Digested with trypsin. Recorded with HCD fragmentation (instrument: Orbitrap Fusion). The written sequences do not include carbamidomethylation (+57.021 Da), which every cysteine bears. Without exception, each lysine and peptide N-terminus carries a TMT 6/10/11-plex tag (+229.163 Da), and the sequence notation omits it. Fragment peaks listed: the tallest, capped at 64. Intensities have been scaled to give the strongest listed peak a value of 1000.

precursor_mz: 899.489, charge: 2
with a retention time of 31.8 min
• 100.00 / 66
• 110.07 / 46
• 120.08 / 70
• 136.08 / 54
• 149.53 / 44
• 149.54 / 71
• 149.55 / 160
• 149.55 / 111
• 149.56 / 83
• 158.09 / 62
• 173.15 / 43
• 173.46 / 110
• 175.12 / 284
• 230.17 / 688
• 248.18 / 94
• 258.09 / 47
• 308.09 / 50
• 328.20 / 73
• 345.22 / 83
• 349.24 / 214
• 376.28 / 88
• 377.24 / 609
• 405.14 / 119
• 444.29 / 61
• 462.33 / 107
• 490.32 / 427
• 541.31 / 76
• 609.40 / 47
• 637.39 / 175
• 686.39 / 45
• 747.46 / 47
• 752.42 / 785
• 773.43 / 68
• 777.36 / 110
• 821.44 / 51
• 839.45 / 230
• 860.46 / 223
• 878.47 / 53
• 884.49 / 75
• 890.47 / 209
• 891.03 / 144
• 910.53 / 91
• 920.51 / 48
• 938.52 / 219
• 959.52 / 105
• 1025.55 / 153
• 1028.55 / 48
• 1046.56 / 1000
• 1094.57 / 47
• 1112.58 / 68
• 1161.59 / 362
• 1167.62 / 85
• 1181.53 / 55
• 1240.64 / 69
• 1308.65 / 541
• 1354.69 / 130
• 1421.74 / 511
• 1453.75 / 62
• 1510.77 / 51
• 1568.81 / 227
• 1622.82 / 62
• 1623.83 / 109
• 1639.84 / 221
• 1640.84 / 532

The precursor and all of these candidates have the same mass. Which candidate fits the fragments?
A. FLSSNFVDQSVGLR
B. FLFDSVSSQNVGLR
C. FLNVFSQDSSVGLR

Chosen: B (FLFDSVSSQNVGLR). Matched ions (b and y): 11 for A, 23 for B and 11 for C.

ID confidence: near certain, 99%
Assigned peaks:
120.08 → imm. F
158.09 → y1-NH3
175.12 → y1
230.17 → tag ion
328.20 → y3-NH3
345.22 → y3
349.24 → a1
377.24 → b1
444.29 → y4
462.33 → a2
490.32 → b2
541.31 → y5-NH3
609.40 → a3
637.39 → b3
686.39 → y6
752.42 → b4
773.43 → y7
821.44 → b5-H2O
839.45 → b5
860.46 → y8
890.47 → parent-H2O^2
910.53 → a6
920.51 → b6-H2O
938.52 → b6
959.52 → y9
1025.55 → b7
1028.55 → y10-H2O
1046.56 → y10
1094.57 → b8-H2O
1112.58 → b8
1161.59 → y11
1240.64 → b9
1308.65 → y12
1354.69 → b10
1421.74 → y13
1453.75 → b11
1510.77 → b12